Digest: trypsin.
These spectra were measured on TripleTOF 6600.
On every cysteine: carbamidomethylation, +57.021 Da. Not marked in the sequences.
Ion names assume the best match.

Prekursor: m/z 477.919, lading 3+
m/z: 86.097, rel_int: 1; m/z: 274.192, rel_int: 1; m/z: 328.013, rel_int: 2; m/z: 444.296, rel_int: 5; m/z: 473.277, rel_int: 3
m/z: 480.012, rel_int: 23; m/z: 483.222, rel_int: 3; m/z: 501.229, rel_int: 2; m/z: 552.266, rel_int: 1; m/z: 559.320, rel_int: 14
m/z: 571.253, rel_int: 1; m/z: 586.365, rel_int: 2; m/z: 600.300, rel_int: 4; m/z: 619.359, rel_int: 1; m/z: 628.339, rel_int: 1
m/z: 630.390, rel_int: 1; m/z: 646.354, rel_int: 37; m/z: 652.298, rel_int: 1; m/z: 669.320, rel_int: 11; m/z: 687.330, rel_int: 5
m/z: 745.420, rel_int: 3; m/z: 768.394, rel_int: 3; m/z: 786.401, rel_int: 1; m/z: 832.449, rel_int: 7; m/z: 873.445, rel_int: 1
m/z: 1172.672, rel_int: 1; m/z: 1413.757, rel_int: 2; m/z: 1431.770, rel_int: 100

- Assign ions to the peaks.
  274.192  y2+
444.296  y4+
559.320  y5+
646.354  y6+
745.420  y7+
832.449  y8+
501.229  b5+
600.300  b6+
687.330  b7+
786.401  b8+
873.445  b9+
628.339  y6-H2O+
483.222  b5-H2O+
669.320  b7-H2O+
768.394  b8-H2O+
86.097  immonium L/I

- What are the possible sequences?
  * NEGTVVSVSDGIVR, 0.99

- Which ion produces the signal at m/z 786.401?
  Assignment for m/z 786.401: b8+, i.e. the first 8 residues (NEGTVVSV), charge 1+.